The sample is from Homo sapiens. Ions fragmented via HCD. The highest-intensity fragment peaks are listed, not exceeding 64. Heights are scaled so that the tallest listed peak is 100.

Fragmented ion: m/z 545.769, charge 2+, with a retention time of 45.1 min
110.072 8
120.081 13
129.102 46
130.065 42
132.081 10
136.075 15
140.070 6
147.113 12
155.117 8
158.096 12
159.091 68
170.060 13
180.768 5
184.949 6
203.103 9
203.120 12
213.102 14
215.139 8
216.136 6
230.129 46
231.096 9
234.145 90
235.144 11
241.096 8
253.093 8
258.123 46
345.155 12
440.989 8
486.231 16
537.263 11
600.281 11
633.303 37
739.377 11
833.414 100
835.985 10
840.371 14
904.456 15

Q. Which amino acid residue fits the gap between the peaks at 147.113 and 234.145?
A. The observed gap, 87.032, agrees with the residue mass of serine (S), 87.032.

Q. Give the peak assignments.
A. y1 = 147.113, y2 = 234.145, y4 = 486.231, y5 = 633.303, y7 = 833.414, y8 = 904.456, b2 = 258.123, b3 = 345.155, y1-H2O = 129.102, y2-H2O = 216.136, a2 = 230.129, internal HD = 253.093, H immonium = 110.072, F immonium = 120.081, W immonium = 159.091

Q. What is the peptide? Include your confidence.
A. WASLFHDSK - 99%

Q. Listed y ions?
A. y1, y2, y4, y5, y7 and y8.

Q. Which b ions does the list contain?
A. b2 and b3.

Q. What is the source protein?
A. Ubiquitin carboxyl-terminal hydrolase 10 (USP10, Q14694), residues 342 to 350.